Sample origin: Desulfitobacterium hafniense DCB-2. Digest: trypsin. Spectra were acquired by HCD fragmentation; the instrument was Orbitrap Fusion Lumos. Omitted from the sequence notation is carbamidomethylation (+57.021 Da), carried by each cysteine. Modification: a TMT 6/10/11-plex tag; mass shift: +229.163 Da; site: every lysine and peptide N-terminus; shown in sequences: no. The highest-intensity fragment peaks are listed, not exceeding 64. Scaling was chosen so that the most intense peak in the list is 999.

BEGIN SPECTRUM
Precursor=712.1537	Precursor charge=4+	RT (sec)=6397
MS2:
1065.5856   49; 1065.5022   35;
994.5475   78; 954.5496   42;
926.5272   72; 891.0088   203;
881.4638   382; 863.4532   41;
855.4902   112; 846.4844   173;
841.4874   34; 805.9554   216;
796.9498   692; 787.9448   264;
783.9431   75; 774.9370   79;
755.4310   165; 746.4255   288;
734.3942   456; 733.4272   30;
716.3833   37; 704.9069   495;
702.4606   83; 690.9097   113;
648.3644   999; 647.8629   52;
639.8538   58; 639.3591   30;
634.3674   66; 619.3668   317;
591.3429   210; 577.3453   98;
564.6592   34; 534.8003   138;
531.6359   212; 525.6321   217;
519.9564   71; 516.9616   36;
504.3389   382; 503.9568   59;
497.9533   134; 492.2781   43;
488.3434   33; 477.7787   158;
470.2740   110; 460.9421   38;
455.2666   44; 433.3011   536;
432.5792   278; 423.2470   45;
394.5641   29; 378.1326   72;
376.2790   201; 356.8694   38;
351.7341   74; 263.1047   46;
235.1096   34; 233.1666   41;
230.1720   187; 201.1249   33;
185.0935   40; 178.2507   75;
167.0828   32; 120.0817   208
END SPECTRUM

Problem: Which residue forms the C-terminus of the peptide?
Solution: Residue: lysine (K).

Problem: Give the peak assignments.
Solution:
y1	376.2790
y2	433.3011
y3	504.3389
y4	619.3668
y5	734.3942
y6	881.4638
y7	994.5475
y8	1065.5856
b2	702.4606
b2++	351.7341
b4	954.5496
b4++	477.7787
b5++	534.8003
b5+++	356.8694
b6++	591.3429
b6+++	394.5641
b7++	648.3644
b7+++	432.5792
b8++	704.9069
b8+++	470.2740
b9++	755.4310
b9+++	503.9568
b10++	805.9554
b11++	855.4902
b12++	891.0088
b13++	926.5272
y5-H2O	716.3833
y6-H2O	863.4532
b7-H2O++	639.3591
b7-NH3++	639.8538
b9-H2O++	746.4255
b10-H2O++	796.9498
b11-H2O++	846.4844
int. TV	201.1249
int. FD-CO	235.1096
int. FD	263.1047
int. FDD	378.1326
int. NLNI	455.2666
F immonium	120.0817
cleaved tag	230.1720

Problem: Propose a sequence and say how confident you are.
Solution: KDHDNLNITTVAALFDDAGK
Probability correct: 0.99